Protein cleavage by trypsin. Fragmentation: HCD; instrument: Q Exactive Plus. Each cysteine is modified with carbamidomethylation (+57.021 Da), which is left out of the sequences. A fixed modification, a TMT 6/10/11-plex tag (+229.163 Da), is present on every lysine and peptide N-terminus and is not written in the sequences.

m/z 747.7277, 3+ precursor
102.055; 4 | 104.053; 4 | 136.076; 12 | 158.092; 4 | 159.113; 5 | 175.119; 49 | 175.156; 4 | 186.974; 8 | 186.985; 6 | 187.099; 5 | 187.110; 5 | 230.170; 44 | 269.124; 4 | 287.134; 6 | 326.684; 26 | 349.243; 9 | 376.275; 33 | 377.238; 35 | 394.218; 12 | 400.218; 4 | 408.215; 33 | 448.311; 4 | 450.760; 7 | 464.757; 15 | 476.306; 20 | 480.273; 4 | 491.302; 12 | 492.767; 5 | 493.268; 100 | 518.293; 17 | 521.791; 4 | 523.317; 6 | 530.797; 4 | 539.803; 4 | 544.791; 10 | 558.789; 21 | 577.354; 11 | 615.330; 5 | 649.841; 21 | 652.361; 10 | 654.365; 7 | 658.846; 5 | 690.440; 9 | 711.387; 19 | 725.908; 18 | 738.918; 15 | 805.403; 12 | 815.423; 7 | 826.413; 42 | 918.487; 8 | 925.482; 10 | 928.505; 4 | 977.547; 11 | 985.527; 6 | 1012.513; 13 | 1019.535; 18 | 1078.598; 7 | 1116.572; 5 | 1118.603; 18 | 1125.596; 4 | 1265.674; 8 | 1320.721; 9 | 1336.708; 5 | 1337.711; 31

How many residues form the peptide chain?
Length: 16 residues.

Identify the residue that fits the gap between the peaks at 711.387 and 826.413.
The observed gap, 115.026, agrees with the residue mass of aspartate (D), 115.027.

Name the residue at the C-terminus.
It is lysine (K).

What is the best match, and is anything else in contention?
VGHEYLGMLSVDGYDK
Est. probability: 99%

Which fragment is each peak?
376.275 y1 | 491.302 y2 | 654.365 y3 | 711.387 y4 | 826.413 y5 | 925.482 y6 | 1012.513 y7 | 1125.596 y8 | 523.317 b3 | 652.361 b4 | 326.684 b4²⁺ | 815.423 b5 | 408.215 b5²⁺ | 928.505 b6 | 464.757 b6²⁺ | 985.527 b7 | 493.268 b7²⁺ | 1116.572 b8 | 558.789 b8²⁺ | 615.330 b9²⁺ | 658.846 b10²⁺ | 649.841 b10-H2O²⁺ | 102.055 imm(E) | 104.053 imm(M) | 136.076 imm(Y) | 230.170 whole tag
Another precursor seems to contribute: FVTLGTETLER (2+, m/z 747.92): 175.119 y1 | 476.306 b2 | 518.293 y4 | 577.354 b3 | 690.440 b4 | 805.403 y7 | 918.487 y8 | 977.547 b7 | 1019.535 y9 | 1078.598 b8 | 1118.603 y10 | 1320.721 b10